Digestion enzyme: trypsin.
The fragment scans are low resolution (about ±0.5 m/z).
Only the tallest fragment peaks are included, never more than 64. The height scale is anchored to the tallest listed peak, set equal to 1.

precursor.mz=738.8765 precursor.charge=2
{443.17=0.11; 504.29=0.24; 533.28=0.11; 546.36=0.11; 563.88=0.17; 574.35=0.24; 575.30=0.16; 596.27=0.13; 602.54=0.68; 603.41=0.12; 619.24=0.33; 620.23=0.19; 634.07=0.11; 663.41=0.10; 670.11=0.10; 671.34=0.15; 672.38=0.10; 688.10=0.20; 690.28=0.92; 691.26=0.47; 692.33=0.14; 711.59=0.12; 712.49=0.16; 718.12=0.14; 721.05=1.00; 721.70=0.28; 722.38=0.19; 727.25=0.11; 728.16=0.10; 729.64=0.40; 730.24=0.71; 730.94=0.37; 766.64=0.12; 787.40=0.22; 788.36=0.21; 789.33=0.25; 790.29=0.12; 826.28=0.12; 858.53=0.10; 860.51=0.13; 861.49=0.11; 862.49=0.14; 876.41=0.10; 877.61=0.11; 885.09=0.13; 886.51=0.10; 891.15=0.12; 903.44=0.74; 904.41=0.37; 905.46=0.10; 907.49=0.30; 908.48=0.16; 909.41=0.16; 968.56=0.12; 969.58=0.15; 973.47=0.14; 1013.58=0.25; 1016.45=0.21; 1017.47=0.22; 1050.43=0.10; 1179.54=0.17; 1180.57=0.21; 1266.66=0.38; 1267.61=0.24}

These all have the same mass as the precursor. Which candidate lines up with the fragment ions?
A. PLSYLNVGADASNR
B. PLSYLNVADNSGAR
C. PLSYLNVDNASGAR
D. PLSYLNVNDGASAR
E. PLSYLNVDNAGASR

Option B: PLSYLNVADNSGAR. Series b and y, matched ions: 10 for A, 14 for B, 11 for C, 10 for D and 11 for E.

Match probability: 99%
Annotated peaks:
690.28,y7
903.44,y9
730.24,prec-H2O^2+
691.26,y7 M+1
1266.66,y12
904.41,y9 M+1
619.24,y6
789.33,y8
1267.61,y12 M+1
504.29,y5
574.35,b5
787.40,b7
1016.45,y10
1179.54,y11
671.34,b6-NH3
973.47,b9
790.29,y8 M+1
443.17,b4-H2O
546.36,a5
858.53,b8